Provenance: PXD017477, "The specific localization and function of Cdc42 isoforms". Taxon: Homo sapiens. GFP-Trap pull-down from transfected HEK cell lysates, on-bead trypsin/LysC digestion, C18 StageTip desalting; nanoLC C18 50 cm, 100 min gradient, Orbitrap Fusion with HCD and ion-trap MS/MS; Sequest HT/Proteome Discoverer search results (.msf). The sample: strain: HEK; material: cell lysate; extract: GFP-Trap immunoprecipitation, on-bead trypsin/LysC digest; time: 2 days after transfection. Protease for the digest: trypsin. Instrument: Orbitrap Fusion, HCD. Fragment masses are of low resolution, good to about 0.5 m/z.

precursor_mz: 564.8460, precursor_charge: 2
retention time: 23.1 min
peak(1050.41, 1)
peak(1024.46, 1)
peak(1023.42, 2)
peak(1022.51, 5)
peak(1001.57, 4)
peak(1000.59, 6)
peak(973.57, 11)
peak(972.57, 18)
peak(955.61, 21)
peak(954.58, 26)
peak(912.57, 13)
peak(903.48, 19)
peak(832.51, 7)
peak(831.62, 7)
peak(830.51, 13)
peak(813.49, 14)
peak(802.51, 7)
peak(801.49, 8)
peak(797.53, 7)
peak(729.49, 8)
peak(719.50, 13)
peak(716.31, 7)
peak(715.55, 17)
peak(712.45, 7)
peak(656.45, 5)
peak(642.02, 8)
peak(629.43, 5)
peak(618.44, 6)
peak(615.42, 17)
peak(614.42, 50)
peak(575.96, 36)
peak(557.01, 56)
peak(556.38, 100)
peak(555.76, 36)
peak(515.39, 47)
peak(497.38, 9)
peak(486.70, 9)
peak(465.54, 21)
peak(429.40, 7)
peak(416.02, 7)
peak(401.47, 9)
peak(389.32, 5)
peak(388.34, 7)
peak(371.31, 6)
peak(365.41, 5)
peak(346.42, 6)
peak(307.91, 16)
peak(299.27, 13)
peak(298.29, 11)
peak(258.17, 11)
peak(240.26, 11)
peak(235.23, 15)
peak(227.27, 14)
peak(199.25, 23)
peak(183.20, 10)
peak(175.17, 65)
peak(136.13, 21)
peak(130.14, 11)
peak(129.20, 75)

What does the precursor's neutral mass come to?
The value is 1127.677 Da, the product of (m/z − 1.00728) and 2.

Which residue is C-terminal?
Arginine, R.

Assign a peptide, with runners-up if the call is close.
KAVTDLLGRR
Posterior probability: 0.99

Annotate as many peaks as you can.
{"y1": 175.17, "b2-NH3": 183.20, "b5(2+)": 258.17, "b3": 299.27, "y5(2+)": 307.91, "y6(2+)": 365.41, "y3": 388.34, "y7(2+)": 416.02, "y8(2+)": 465.54, "b5-H2O": 497.38, "b5": 515.39, "prec-H2O(2+)": 555.76, "y5": 614.42, "y5 13C": 615.42, "y6-NH3": 712.45, "y6": 729.49, "y7-NH3": 813.49, "y7": 830.51, "y7 13C": 831.62, "y8-NH3": 912.57, "b9": 954.58, "b9 13C": 955.61, "y9": 1000.59, "y9 13C": 1001.57}

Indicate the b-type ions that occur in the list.
b3, b5 and b9.

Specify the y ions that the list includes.
y1, y3, y5, y6, y7, y8 and y9.

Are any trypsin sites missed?
2 found, after K1 and R9.